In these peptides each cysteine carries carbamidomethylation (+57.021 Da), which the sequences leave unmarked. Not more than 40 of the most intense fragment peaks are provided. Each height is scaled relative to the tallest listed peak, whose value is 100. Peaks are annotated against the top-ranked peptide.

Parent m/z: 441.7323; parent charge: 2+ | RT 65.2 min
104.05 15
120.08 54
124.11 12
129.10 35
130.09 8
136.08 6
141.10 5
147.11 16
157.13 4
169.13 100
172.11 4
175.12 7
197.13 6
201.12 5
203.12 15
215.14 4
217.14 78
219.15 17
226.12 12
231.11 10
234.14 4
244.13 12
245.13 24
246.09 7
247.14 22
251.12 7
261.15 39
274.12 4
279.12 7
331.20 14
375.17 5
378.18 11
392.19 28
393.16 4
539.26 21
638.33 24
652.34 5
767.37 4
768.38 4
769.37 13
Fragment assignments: 104.05: M immonium; 120.08: F immonium; 129.10: y1-H2O; 130.09: y1-NH3; 147.11: y1; 203.12: internal MV-CO; 217.14: a2; 219.15: internal VF-CO; 231.11: internal MV; 244.13: y2-NH3; 245.13: b2; 246.09: internal MN; 247.14: internal VF; 251.12: internal FM-CO; 261.15: y2; 279.12: internal FM; 375.17: y3-NH3; 378.18: internal MVF; 392.19: y3; 393.16: internal FMN; 539.26: y4; 638.33: y5; 769.37: y6
Rank 1: IMVFMNK
Probability correct: 99%
Modifications: none
Chemical formula: C40H67N9O9S2
Theoretical neutral mass: 881.4503 Da
Precursor mass error: -0.3 ppm
Explained intensity: 70%
Bonds covered: 6 of 6
Observed mass: 881.450 Da
Cleavage: one end was not made by the enzyme
Order not fixed by the main ion series: none

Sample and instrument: The proteins were cleaved with trypsin. The peptide ions were fragmented by HCD; the mass spectrometer was Q Exactive.